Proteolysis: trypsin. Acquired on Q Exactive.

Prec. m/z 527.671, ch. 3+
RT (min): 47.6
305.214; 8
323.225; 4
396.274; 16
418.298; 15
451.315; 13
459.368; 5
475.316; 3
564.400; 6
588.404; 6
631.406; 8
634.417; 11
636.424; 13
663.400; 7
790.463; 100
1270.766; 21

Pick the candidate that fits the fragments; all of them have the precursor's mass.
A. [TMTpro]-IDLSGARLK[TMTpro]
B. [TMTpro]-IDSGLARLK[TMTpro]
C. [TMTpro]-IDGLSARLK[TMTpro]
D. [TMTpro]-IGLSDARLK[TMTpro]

Answer: D

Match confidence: 99%
Peak labels:
* 305.214 = whole tag
* 396.274 = y4++
* 418.298 = b1
* 451.315 = y1
* 475.316 = b2
* 564.400 = y2
* 588.404 = b3
* 790.463 = b5